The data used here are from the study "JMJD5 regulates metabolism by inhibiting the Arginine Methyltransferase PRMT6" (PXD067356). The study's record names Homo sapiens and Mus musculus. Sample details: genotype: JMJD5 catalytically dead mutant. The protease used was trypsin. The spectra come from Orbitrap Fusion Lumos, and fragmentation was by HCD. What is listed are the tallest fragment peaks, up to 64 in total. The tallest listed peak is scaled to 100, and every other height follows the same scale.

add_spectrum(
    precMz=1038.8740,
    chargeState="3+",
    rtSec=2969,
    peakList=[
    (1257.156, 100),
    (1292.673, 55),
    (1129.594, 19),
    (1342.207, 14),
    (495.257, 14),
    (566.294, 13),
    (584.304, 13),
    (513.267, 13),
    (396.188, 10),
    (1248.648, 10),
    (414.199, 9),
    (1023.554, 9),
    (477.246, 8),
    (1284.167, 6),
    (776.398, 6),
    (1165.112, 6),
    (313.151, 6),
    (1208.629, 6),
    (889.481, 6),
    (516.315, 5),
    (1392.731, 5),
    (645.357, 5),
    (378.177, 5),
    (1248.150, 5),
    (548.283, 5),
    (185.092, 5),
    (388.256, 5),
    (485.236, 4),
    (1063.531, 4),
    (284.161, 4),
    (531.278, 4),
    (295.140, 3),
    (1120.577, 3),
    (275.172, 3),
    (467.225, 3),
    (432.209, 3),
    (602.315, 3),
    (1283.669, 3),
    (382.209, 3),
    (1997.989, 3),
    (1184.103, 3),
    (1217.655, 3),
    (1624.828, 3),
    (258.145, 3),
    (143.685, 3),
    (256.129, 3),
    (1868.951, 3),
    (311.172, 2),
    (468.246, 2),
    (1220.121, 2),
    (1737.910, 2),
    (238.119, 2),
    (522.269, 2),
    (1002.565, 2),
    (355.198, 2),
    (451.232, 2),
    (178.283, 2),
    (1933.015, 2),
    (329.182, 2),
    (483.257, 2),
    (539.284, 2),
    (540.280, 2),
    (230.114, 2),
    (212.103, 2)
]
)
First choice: AGTTTVAPSAPDISANSRSLSQILMEQLQK
Confidence: 0.99
PTMs: none
Error: -0.8 ppm
Explained intensity: 76%
Backbone bonds with an ion: 18 of 29
From protein: Little elongation complex subunit 2 (ICE2, Q659A1)
Protein positions: 437-466
Order taken from the database: A1-T3, P11-D12, S14-L20, S21-Q22, Q29-K30
Marked peaks:
  185.092 PS internal
  212.103 b3-H2O
  230.114 b3
  238.119 APS-H2O internal
  256.129 APS internal
  258.145 y2-NH3
  275.172 y2
  311.172 LSQ-H2O internal
  313.151 b4-H2O
  329.182 LSQ internal
  355.198 VAPS internal
  388.256 y3
  414.199 b5-H2O
  432.209 b5
  513.267 b6-H2O
  516.315 y4
  531.278 b6
  584.304 b7-H2O
  602.315 b7
  645.357 y5
  776.398 y6
  889.481 y7
  1002.565 y8
  1023.554 y18++
  1129.594 y20++
  1165.112 y21++
  1208.629 y22++
  1217.655 y10
  1248.150 y23-H2O++
  1248.648 y23-NH3++
  1257.156 y23++
  1283.669 y24-H2O++
  1284.167 y24-NH3++
  1292.673 y24++
  1342.207 y25++
  1392.731 y26++
  1933.015 y17